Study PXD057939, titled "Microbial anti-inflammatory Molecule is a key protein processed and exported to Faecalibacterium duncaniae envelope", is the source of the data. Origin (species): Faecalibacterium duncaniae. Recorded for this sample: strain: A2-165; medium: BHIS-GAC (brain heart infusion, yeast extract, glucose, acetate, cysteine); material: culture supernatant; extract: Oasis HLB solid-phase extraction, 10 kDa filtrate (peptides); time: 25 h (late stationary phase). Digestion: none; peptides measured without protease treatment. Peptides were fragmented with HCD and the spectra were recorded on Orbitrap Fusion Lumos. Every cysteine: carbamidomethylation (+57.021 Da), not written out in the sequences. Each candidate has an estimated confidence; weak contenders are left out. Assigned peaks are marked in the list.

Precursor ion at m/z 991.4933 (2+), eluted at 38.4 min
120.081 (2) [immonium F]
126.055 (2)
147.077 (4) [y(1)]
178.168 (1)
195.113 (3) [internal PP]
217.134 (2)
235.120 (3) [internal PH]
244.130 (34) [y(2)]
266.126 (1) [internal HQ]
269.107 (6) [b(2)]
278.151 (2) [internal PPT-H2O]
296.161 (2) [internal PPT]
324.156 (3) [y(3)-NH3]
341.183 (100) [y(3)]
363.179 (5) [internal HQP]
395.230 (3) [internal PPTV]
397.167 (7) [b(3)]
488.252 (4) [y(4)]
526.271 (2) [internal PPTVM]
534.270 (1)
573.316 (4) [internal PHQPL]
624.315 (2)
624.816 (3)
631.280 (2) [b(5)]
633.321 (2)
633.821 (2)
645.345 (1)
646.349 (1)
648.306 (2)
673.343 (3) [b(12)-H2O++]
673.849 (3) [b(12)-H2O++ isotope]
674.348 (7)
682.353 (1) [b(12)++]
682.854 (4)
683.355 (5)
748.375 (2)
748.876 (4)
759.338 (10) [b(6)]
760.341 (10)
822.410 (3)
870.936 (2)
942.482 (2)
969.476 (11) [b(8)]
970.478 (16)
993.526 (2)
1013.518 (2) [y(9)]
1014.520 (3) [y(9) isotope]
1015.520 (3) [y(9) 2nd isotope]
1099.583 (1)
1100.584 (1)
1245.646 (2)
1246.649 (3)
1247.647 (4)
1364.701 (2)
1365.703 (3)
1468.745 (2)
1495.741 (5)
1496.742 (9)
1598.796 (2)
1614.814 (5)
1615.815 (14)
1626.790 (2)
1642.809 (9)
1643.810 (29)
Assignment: MHQPHQPLPPTVMFPPQ
Estimated probability: 99%
Modified residues: none
Elemental formula: C91H136N24O22S2
Monoisotopic mass: 1980.9702 Da
Precursor mass error: +0.9 ppm
Intensity explained: 57%
Bond coverage: 10 of 16
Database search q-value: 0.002
Species: Bos taurus
Precursor neutral mass: 1980.972 Da
Stretches of unproven order: M1-H2, P4-H5, P7-L8, P9-V12